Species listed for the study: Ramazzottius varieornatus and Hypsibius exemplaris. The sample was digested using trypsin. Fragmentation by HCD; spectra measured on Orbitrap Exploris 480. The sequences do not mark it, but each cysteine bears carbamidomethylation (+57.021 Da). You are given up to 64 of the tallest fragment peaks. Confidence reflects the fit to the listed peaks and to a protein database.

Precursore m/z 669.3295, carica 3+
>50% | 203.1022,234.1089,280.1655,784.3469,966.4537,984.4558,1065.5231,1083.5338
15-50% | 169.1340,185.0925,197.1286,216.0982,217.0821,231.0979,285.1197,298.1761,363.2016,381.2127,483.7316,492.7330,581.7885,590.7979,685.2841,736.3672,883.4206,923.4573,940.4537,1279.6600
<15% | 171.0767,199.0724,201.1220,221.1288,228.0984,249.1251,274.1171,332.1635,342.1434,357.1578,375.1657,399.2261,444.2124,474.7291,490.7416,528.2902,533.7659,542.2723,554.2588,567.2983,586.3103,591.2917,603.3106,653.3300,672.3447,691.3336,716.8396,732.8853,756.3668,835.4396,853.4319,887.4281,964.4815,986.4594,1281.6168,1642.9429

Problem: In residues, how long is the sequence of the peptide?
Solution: 19 residues.

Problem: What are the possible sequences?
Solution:
* TESETHVVTVPVTTFGSTN (confidence 0.99)

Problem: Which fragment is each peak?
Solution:
1065.5231,b10-H2O
966.4537,b9-H2O
234.1089,y2
1083.5338,b10
984.4558,b9
203.1022,a2
280.1655,internal TVP-H2O
784.3469,b7
169.1340,internal VP-CO
231.0979,b2
883.4206,b8
197.1286,internal VP
298.1761,internal TVP
217.0821,y2-NH3
685.2841,b6
483.7316,b9-H2O++
216.0982,y2-H2O
590.7979,b11++
923.4573,y9
492.7330,b9++
581.7885,b11-H2O++
1279.6600,b12
542.2723,b10++
399.2261,internal PVTT
221.1288,internal TF-CO
249.1251,internal TF
201.1220,internal VT